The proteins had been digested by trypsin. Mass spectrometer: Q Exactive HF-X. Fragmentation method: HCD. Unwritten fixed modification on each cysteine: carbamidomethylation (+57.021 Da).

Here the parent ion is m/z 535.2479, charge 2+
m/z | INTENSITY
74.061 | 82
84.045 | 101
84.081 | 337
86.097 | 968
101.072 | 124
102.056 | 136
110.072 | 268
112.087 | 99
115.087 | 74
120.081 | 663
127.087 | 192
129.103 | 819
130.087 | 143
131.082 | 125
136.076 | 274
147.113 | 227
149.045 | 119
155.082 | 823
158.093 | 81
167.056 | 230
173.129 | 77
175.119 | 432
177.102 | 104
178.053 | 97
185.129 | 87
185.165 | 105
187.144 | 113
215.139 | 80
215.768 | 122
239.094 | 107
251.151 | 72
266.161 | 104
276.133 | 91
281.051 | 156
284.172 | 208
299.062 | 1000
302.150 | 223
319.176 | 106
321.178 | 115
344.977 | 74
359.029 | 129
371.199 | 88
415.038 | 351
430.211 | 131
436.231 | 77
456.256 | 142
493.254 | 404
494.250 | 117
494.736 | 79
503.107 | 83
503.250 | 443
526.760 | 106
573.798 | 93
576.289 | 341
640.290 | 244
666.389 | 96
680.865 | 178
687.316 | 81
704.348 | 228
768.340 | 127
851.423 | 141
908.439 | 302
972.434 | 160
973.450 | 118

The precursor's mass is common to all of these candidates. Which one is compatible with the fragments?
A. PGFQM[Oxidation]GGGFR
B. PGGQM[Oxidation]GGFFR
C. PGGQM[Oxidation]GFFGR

The answer is PGFQM[Oxidation]GGGFR, option A.

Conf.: 99%
Matched peaks: 84.045 immonium Q-NH3; 101.072 immonium Q; 112.087 immonium R-NH3; 120.081 immonium F; 127.087 a2; 155.082 b2; 158.093 y1-NH3; 175.119 y1; 302.150 b3; 430.211 b4; 436.231 y4; 493.254 y5; 503.250 precursor-CH4SO^2; 576.289 y6-CH4SO; 640.290 y6; 704.348 y7-CH4SO; 768.340 y7; 851.423 y8-CH4SO; 908.439 y9-CH4SO; 972.434 y9